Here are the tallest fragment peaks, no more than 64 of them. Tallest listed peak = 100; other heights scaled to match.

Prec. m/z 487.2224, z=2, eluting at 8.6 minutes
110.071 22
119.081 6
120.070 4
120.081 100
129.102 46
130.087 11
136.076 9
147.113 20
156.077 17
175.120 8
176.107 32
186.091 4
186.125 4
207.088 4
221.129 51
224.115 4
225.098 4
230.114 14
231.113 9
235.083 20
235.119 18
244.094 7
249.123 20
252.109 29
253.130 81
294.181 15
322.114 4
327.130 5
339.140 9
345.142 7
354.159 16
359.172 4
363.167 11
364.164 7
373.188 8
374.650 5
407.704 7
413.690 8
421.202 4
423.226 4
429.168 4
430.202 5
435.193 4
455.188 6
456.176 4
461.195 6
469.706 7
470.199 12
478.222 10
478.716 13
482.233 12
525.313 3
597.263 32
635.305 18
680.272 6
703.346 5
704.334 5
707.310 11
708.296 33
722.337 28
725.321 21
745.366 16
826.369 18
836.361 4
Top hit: NHSPDEFK
Estimated confidence: 99%
Formula: C42H60N12O15
Monoisotopic mass: 972.4301 Da
Precursor error: +0.1 ppm
Share of listed intensity explained: 38%
Protein's organism: Mus musculus
Fragment annotation: y1 at 147.113, y2 at 294.181, y3 at 423.226, y5 at 635.305, y6 at 722.337, y7²⁺ at 430.202, b2 at 252.109, b3 at 339.140, b6 at 680.272, y1-H2O at 129.102, y1-NH3 at 130.087, y6-H2O at 704.334, b2-NH3 at 235.083, b3-NH3 at 322.114, a2 at 224.115, prec-H2O²⁺ at 478.222, Imm-H at 110.071, Imm-F at 120.081

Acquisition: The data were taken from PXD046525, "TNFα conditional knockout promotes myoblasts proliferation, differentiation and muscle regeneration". The origin of the sample is Mus musculus. Conditions of this sample: material: primary myoblasts; genotype: floxed control (Tnf flox); time: 2 days differentiation; extract: cytoplasmic protein fraction. Protein cleavage by trypsin. Mass spectrometer: Orbitrap Exploris 480. Fragmentation method: HCD.